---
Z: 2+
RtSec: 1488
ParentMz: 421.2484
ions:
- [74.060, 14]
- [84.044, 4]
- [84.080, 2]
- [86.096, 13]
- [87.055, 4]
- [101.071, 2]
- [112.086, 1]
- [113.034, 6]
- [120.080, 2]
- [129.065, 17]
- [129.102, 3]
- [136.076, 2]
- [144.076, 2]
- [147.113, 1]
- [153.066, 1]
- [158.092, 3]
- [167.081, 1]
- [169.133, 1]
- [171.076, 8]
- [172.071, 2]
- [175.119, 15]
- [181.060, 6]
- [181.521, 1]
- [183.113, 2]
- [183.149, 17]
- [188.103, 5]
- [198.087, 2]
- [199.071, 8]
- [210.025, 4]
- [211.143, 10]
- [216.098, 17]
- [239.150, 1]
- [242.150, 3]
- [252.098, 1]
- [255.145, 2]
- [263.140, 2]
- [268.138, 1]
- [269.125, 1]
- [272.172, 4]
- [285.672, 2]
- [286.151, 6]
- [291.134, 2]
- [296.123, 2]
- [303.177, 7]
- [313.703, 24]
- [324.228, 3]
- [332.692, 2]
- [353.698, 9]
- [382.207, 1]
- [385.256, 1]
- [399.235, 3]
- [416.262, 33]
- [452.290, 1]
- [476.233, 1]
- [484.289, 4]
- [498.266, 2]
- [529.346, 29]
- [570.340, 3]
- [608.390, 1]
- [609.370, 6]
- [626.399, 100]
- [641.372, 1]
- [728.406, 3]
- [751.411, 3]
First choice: TNPLLQR (firm)
Theoretical neutral mass: 840.4818 Da
Error: +0.6 ppm
Matched intensity: 75%
Bond coverage: 5 of 6
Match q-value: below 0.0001
Protein's organism: Toxoplasma gondii
Order taken from the database: T1-N2
Identified fragments: 626.399 y5; 416.262 y3; 529.346 y4; 313.703 y5 2+; 183.149 int PL-CO; 216.098 b2; 175.119 y1; 74.060 a1; 86.096 immonium L/I; 211.143 int PL; 199.071 b2-NH3; 303.177 y2; 609.370 y5-NH3; 286.151 y2-NH3; 188.103 a2; 84.044 immonium Q-NH3; 87.055 immonium N; 242.150 int LQ; 324.228 int PLL; 158.092 y1-NH3; 399.235 y3-NH3; 198.087 b2-H2O; 101.071 immonium Q; 296.123 b3-NH3; 452.290 int PLLQ; 112.086 immonium R-NH3

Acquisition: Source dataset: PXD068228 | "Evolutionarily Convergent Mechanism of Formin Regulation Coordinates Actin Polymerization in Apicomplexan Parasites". This one is from Toxoplasma gondii ME49. Sample conditions: strain: ME49; extract: in-gel tryptic digest. Peptides were generated by digestion with trypsin. The instrument in this experiment was Orbitrap Eclipse.